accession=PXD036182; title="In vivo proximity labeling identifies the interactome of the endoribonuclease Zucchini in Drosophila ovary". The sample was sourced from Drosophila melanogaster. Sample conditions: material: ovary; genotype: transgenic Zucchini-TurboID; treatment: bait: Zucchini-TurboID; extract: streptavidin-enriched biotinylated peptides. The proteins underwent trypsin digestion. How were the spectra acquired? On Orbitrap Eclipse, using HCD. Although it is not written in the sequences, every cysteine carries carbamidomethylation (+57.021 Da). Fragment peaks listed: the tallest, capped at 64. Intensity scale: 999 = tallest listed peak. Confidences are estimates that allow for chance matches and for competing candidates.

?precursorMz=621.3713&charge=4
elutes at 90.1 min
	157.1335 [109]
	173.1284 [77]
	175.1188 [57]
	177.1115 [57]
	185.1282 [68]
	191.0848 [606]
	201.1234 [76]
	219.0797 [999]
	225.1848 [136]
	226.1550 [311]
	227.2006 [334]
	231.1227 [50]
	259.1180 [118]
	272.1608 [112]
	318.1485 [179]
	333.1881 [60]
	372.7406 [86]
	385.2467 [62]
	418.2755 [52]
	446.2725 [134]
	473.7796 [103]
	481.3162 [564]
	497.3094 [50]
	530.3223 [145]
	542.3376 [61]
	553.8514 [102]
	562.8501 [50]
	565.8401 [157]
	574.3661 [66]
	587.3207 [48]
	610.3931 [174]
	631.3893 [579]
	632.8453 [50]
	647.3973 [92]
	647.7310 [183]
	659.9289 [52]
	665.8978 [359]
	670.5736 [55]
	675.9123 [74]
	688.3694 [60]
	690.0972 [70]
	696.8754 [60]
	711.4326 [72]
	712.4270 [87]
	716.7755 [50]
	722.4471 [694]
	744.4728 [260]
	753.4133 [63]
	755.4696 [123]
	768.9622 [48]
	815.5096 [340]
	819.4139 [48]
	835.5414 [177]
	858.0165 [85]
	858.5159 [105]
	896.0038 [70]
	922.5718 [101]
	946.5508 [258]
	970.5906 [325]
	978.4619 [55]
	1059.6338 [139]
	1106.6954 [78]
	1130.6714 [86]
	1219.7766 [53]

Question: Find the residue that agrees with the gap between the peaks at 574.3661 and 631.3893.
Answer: Gap of 57.0232 observed, consistent with residue mass 57.0215 for glycine (G).

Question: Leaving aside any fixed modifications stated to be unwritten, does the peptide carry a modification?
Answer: Modifications to report: none.

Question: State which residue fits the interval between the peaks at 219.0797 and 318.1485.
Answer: The gap is 99.0688, which matches valine (V), residue mass 99.0684.

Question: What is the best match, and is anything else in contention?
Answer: SMVPKPKGTLISLALMAIGKLASR
P(correct): 0.99

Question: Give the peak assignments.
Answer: 157.13 [int(LA-CO)], 173.13 [int(IS-CO)], 175.12 [y1], 185.13 [int(LA)], 191.08 [a2], 201.12 [int(IS)], 219.08 [b2], 226.16 [int(PK)], 272.16 [int(GTL)], 318.15 [b3], 333.19 [y3], 372.74 [y7++], 385.25 [int(GTLI)], 446.27 [y4], 473.78 [y9++], 497.31 [int(PKGTL)], 530.32 [y10++], 565.84 [y11++], 574.37 [y5], 610.39 [int(PKGTLI)], 631.39 [y6], 647.40 [y19+++], 647.73 [y19+++ isotope], 665.90 [y13++], 690.10 [y20+++], 712.43 [b14++], 722.45 [y14++], 744.47 [y7], 755.47 [y22+++], 768.96 [b15++], 815.51 [y8], 858.02 [y17++], 858.52 [y17++ isotope], 946.55 [y9], 970.59 [y19++], 1059.63 [y10], 1130.67 [y11]

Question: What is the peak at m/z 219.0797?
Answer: For m/z 219.0797, the assignment is b2: the first 2 residues (SM), charge 1+.